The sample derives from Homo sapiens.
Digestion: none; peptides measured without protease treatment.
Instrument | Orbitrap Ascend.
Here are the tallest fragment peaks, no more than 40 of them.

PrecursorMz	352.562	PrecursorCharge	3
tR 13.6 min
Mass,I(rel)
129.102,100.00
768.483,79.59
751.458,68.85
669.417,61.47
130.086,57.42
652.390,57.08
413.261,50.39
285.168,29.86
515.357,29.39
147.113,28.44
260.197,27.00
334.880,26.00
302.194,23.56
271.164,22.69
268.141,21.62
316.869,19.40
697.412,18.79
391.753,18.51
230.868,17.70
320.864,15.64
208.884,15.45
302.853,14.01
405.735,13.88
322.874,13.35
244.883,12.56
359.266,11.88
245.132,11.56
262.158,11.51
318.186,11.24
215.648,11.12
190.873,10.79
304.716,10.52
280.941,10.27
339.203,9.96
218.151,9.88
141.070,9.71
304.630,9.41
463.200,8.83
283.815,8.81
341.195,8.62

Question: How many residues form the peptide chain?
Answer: The peptide has 9 residues.

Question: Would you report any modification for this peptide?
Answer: None to report.

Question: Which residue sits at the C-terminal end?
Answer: Lysine [K].

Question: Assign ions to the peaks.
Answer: 129.102 y1-H2O, 669.417 a6, 130.086 y1-NH3, 413.261 b3, 285.168 b2, 515.357 y5, 147.113 y1, 260.197 y2, 271.164 b4²⁺, 268.141 b2-NH3, 697.412 b6, 359.266 y3, 262.158 b4-H2O²⁺

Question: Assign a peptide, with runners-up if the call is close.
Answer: RQKQGVVLK
How sure: almost certain
Close rivals: nothing close

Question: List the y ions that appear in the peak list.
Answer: y1, y2, y3 and y5.

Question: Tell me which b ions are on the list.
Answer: b2, b3, b4 and b6.

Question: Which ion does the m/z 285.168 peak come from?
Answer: The identity of the m/z 285.168 peak is b2: the first 2 residues (RQ), charge 1+.

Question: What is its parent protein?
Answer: Interferon-induced, double-stranded RNA-activated protein kinase (EIF2AK2, P19525), residues 18 to 26.